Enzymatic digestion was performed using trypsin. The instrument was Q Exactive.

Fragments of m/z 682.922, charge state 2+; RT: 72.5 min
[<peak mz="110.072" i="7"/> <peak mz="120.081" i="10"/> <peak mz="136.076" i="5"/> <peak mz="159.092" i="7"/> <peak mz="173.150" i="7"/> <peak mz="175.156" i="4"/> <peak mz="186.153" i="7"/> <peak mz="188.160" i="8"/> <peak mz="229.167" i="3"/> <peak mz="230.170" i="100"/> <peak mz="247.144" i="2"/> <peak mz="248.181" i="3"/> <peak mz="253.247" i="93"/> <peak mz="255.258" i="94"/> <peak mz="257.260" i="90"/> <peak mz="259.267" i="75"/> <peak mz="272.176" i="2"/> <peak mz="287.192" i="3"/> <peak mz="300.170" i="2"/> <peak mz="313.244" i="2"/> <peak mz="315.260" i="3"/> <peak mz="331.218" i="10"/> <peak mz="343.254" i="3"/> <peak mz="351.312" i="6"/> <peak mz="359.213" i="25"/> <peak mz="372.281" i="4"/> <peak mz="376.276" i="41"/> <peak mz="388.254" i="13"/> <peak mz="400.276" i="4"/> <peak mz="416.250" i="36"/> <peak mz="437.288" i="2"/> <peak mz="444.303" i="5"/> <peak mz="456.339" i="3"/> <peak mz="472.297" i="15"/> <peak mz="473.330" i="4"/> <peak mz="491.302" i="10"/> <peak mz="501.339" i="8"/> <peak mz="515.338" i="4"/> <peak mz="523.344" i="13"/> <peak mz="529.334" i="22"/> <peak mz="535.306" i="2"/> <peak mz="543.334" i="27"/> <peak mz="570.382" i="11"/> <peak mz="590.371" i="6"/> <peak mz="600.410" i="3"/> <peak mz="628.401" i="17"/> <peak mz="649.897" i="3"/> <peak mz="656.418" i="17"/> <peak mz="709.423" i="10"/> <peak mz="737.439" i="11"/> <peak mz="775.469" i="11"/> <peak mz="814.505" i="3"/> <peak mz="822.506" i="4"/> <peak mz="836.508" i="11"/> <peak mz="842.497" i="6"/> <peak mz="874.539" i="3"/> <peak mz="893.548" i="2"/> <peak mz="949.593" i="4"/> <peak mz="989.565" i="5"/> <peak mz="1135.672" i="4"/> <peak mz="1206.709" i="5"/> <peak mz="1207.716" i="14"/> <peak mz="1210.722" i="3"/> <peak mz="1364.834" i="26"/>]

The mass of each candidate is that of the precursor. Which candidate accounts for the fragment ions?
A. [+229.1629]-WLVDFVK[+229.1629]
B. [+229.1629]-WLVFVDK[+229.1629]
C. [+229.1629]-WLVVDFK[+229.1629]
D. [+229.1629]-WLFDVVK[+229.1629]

Best fit: B

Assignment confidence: almost certain, 99%
Matched peaks:
- 230.170: tag ion
- 376.276: y(1)
- 416.250: b(1)
- 1364.834: precursor
- 529.334: b(2)
- 628.401: b(3)
- 388.254: a(1)
- 775.469: b(4)
- 737.439: y(4)
- 836.508: y(5)
- 120.081: imm. F
- 491.302: y(2)
- 501.339: a(2)
- 159.092: imm. W
- 590.371: y(3)
- 989.565: b(6)
- 949.593: y(6)
- 600.410: a(3)
- 874.539: b(5)